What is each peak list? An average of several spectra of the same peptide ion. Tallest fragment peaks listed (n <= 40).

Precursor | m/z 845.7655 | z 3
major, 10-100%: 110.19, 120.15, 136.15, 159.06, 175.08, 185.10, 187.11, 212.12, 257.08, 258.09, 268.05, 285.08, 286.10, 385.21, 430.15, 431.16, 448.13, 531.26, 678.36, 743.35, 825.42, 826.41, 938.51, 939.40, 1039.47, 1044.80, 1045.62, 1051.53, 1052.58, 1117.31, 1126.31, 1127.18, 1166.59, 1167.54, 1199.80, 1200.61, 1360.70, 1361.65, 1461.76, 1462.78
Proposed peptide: HFYPSTVLETGHDILFFWVAR - 0.99
Chemical formula: C123H171N29O30; Theoretical neutral mass: 2534.2747 Da; Explained intensity: 79%; Cleavages seen: 12 of 20
Peaks accounted for:
m/z 110.19: imm(H)
m/z 120.15: imm(F)
m/z 136.15: imm(Y)
m/z 159.06: imm(W)
m/z 175.08: y1
m/z 257.08: a2
m/z 268.05: b2-NH3
m/z 285.08: b2
m/z 430.15: b3-H2O
m/z 431.16: b3-H2O 13C
m/z 448.13: b3
m/z 531.26: y4
m/z 678.36: y5
m/z 825.42: y6
m/z 826.41: y6 13C
m/z 938.51: y7
m/z 939.40: y7 13C
m/z 1044.80: y18 2+
m/z 1051.53: y8
m/z 1052.58: y8 13C
m/z 1126.31: y19 2+
m/z 1166.59: y9
m/z 1167.54: y9 13C
m/z 1199.80: y20 2+
m/z 1360.70: y11
m/z 1361.65: y11 13C
m/z 1461.76: y12
m/z 1462.78: y12 13C

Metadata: Biological source: Zea mays. Fragmentation = HCD. Fragment m/z values are accurate only to about 0.5.